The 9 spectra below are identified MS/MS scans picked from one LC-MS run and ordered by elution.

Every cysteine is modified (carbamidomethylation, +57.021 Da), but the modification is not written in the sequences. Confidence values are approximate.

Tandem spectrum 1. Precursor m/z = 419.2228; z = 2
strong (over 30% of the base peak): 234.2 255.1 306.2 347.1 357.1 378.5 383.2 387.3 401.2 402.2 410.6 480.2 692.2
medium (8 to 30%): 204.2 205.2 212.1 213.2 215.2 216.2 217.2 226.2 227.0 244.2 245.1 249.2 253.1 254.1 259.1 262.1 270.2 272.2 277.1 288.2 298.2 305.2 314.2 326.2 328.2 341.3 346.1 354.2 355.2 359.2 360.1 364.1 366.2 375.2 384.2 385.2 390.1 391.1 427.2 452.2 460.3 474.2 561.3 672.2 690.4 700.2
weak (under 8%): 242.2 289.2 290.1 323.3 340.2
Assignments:
* 234.2 = y2
* 347.1 = y3
* 460.3 = y4
* 561.3 = y5
* 690.4 = y6
* 277.1 = b2
* 259.1 = b2-H2O
* 249.2 = a2
First choice: M[Oxidation]ETIISK
How sure: near certain, 98%

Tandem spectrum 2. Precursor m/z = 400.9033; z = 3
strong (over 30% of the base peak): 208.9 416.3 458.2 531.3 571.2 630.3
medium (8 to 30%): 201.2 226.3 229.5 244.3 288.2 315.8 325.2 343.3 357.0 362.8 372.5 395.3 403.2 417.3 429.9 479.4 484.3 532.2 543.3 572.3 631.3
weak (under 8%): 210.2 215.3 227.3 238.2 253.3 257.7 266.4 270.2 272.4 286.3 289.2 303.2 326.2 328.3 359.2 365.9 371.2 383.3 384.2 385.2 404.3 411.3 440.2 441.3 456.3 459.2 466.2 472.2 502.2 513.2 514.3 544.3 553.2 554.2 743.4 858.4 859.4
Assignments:
* 303.2 = y2
* 416.3 = y3
* 208.9 = y3^2
* 531.3 = y4
* 630.3 = y5
* 315.8 = y5^2
* 743.4 = y6
* 372.5 = y6^2
* 858.4 = y7
* 429.9 = y7^2
* 479.4 = y8^2
* 543.3 = y9^2
* 362.8 = y9^3
* 244.3 = b2
* 343.3 = b3
* 458.2 = b4
* 229.5 = b4^2
* 571.2 = b5
* 325.2 = b3-H2O
* 440.2 = b4-H2O
* 417.3 = y3 13C
* 459.2 = b4 13C
* 532.2 = y4 13C
* 572.3 = b5 13C
* 631.3 = y5 13C
* 859.4 = y7 13C
First choice: DKVDIVDLRK
How sure: near certain, 99%

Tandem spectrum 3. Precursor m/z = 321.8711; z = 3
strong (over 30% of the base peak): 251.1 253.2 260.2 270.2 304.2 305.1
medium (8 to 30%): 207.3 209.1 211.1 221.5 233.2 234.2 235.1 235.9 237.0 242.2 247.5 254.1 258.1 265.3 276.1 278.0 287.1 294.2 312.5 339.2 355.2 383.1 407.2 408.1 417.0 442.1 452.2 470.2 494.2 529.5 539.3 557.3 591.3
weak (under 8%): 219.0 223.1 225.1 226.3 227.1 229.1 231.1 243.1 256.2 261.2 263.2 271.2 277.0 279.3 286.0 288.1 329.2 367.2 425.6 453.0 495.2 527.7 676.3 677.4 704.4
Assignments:
* 260.2 = y2
* 407.2 = y3
* 494.2 = y4
* 270.2 = b2
* 470.2 = b4
* 557.3 = b5
* 704.4 = b6
* 253.2 = b2-NH3
* 539.3 = b5-H2O
* 355.2 = a3
* 242.2 = a2 or y2-H2O
* 495.2 = y4 13C
First choice: LRLSSFIK
How sure: near certain, 99%

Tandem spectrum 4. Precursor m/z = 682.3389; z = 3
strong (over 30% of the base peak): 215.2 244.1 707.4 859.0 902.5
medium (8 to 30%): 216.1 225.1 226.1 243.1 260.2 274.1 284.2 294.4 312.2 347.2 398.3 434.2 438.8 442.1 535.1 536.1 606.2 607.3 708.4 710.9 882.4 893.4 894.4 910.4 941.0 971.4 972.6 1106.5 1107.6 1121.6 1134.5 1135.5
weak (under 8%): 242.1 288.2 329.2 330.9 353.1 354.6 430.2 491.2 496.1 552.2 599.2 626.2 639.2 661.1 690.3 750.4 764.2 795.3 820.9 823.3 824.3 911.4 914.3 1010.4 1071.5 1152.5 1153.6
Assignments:
* 260.2 = y2
* 347.2 = y3
* 434.2 = y4
* 606.2 = y6
* 707.4 = y7
* 893.4 = y8
* 243.1 = b2
* 1152.5 = b10
* 242.1 = y2-H2O
* 329.2 = y3-H2O
* 690.3 = y7-NH3
* 225.1 = b2-H2O
* 312.2 = b3-H2O
* 914.3 = b8-H2O
* 971.4 = b9-H2O
* 1134.5 = b10-H2O
* 1135.5 = b10-NH3
* 941.0 = b17-H2O^2
* 215.2 = a2
* 607.3 = y6 13C
* 708.4 = y7 13C
* 894.4 = y8 13C
First choice: EISPGRYEGYWTATSSIK
How sure: very likely, 90%

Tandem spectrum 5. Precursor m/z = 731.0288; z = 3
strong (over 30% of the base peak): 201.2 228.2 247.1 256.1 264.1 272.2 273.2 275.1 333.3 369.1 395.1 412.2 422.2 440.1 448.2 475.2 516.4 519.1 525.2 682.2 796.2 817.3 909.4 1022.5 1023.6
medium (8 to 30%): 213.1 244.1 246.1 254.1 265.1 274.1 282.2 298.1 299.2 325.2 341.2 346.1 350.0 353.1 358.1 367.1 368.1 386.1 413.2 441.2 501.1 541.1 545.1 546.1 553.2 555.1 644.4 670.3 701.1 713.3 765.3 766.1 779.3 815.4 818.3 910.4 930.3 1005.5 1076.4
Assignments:
* 275.1 = y2
* 412.2 = y3
* 541.1 = y4
* 670.3 = y5
* 817.3 = y6
* 930.3 = y7
* 765.3 = y13^2
* 346.1 = b3-NH3
* 545.1 = b5-H2O
* 546.1 = b5-NH3
* 264.1 = a2
* 815.4 = b8-NH3 or y14^2
* 413.2 = y3 13C
* 818.3 = y6 13C
First choice: QYAEAVGLDADQLFEEHKK
How sure: near certain, 99%

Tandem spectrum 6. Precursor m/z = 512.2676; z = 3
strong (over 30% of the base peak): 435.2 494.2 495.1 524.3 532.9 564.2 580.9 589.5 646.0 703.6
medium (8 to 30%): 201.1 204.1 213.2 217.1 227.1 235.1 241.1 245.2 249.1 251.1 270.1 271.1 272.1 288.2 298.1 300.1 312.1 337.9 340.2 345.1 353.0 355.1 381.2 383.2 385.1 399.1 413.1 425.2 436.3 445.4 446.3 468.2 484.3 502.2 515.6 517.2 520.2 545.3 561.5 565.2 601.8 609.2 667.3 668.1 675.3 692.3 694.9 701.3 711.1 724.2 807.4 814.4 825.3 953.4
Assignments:
* 288.2 = y2
* 435.2 = y3
* 564.2 = y4
* 692.3 = y5
* 532.9 = y8^2
* 589.5 = y9^2
* 646.0 = y10^2
* 703.6 = y11^2
* 245.2 = b2
* 270.1 = y2-H2O
* 271.1 = y2-NH3
* 675.3 = y5-NH3
* 340.2 = b3-H2O
* 609.2 = b5-H2O
* 217.1 = a2
* 436.3 = y3 13C
* 565.2 = y4 13C
First choice: EDLIRDTQEFLR
How sure: near certain, 99%

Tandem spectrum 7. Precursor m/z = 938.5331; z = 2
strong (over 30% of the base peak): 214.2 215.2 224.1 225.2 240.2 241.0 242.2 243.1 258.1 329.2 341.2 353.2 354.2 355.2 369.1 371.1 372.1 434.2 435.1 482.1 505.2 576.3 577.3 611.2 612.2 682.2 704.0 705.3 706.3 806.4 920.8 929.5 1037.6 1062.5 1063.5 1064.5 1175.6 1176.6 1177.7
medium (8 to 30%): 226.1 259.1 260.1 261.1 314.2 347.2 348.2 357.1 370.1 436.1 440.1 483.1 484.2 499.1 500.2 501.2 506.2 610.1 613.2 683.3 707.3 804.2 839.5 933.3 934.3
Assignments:
* 1037.6 = y10
* 242.2 = b2
* 341.2 = b3
* 499.1 = b5
* 839.5 = b9
* 224.1 = b2-H2O
* 214.2 = a2
* 929.5 = precursor-H2O^2
First choice: KLVGTGGLLGYLGTNDAVK
How sure: very likely, 90%

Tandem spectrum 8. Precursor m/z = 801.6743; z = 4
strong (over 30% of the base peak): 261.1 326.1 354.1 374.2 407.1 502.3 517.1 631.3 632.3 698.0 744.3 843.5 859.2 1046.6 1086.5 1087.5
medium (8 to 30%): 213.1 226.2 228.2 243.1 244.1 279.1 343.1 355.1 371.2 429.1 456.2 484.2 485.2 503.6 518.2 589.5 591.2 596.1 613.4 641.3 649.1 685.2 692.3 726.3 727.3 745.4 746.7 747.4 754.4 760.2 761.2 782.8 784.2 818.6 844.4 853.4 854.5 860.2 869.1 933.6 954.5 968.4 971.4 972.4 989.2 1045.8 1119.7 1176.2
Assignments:
* 591.2 = y5
* 692.3 = y6
* 968.4 = y8
* 782.8 = y14^2
* 818.6 = y15^2
* 869.1 = y16^2
* 933.6 = y17^2
* 1119.7 = y20^2
* 1176.2 = y21^2
* 213.1 = b2
* 326.1 = b3
* 641.3 = b6
* 754.4 = b7
* 853.4 = b8
* 371.2 = y3-H2O
* 613.4 = a6
* 698.0 = y19^3 or y12^2
* 854.5 = b8 13C
First choice: LVLGEELVIFPQETAIGSMAHYITTTNQK
How sure: very likely, 90%
Alternatives: LVLGEELVIFPQETAIGSMAHYITTTQNK - long shot, 10%
These differ by one swap of neighbours.

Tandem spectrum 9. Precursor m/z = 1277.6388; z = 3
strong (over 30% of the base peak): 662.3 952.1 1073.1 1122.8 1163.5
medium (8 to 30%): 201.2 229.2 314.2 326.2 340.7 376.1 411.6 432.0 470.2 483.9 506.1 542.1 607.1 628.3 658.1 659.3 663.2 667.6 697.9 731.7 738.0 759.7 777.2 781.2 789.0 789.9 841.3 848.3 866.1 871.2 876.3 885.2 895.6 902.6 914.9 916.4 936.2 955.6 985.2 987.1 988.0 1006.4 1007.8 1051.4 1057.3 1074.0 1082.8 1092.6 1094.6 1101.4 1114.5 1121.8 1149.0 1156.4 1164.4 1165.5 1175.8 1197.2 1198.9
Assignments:
* 506.1 = y4
* 662.3 = y6
* 777.2 = y7
* 876.3 = y8
* 866.1 = b7
* 789.0 = b14^2
* 1007.8 = b18^2
* 1163.5 = y23^2 or y11
* 663.2 = y6 13C
First choice: MDHEDTHLGKVEIAPEVIEVIAGIAASEVDGVAEMR
How sure: very likely, 90%

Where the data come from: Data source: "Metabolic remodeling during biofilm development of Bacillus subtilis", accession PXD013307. Organism of origin: Bacillus subtilis subsp. subtilis NCIB 3610 = ATCC 6051 = DSM 10. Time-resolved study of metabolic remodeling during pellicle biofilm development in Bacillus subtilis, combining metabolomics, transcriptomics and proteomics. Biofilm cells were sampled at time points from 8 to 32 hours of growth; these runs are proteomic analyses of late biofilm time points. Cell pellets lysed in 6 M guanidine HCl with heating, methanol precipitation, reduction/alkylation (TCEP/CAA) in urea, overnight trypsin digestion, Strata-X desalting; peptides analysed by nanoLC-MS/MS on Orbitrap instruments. Recorded for this sample: strain: NCIB 3610; material: pellicle biofilm cells; time: 32 h. The protease used was trypsin. Fragmentation was done with HCD. MS2 resolution: low (0.5 m/z tolerance).